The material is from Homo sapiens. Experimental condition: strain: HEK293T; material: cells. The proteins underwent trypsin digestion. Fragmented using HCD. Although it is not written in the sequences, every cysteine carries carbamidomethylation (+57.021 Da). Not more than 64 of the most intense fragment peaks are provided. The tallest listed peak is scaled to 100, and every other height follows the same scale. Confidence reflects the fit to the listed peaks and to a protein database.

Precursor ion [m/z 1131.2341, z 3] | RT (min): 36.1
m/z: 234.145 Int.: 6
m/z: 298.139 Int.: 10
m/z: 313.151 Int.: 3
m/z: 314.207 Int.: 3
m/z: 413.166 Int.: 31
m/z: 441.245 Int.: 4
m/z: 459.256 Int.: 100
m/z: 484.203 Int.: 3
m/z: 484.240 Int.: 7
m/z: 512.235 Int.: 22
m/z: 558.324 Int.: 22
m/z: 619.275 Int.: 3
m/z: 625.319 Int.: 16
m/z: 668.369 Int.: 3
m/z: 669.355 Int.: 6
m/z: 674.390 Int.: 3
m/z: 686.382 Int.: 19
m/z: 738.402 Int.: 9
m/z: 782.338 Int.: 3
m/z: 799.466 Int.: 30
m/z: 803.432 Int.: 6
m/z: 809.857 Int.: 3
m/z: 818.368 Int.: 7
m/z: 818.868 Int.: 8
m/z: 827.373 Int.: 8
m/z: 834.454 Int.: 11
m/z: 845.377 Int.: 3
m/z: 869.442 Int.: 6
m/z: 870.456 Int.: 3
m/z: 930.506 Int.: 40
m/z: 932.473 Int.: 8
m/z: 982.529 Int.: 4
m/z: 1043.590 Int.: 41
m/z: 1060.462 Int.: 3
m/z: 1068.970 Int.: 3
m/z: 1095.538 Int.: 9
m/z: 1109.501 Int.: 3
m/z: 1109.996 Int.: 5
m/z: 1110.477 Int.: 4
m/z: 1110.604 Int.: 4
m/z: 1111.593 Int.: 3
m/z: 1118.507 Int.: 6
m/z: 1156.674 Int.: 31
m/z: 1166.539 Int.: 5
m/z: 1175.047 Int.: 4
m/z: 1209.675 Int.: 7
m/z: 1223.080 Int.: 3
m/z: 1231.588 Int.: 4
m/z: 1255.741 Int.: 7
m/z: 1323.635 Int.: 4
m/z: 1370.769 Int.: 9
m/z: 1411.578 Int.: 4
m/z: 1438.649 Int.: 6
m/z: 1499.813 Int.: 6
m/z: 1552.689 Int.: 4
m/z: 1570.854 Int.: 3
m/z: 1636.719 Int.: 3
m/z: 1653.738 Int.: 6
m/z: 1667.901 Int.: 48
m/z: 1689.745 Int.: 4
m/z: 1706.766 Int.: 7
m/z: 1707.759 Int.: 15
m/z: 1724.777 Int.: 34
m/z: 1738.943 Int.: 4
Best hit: TVIKTMEEYNNDNTAPAEDVIIMIQVPQSK [99%]
Elemental formula: C146H239N37O51S2
Calculated mass: 3390.6687 Da
Cleavages seen: 22 of 29
Species: Homo sapiens
Neutral mass: 3390.680 Da
Order not shown by the fragments: T1-I3, K4-M6, P27-Q28, S29-K30
Assigned peaks: 459.256 = y4, 1667.901 = y15, 1043.590 = y9, 930.506 = y8, 1724.777 = b15, 1156.674 = y10, 413.166 = internal-PAED, 799.466 = y7, 558.324 = y5, 512.235 = internal-PAEDV, 686.382 = y6, 625.319 = internal-PAEDVI, 1707.759 = b15-NH3, 834.454 = y15^2, 298.139 = internal-PAE, 1370.769 = y12, 1095.538 = b9, 932.473 = b8, 818.868 = b14-NH3^2, 827.373 = b14^2, 1706.766 = b15-H2O, 818.368 = b14-H2O^2, 1255.741 = y11, 1653.738 = b14, 1118.507 = b20^2, 234.145 = y2, 669.355 = y6-NH3, 1499.813 = y13, 803.432 = b7, 1438.649 = b12, 1109.996 = b20-NH3^2, 1166.539 = b21-NH3^2, 1552.689 = b13, 1738.943 = y16, 441.245 = y4-H2O, 1175.047 = b21^2, 1323.635 = b11, 1231.588 = b22^2, 1223.080 = b22-NH3^2, 668.369 = y6-H2O, 674.390 = b6, 1636.719 = b14-NH3, 1570.854 = y14, 313.151 = internal-PQS, 1109.501 = b20-H2O^2, 1068.970 = b19^2, 314.207 = b3, 1060.462 = b19-NH3^2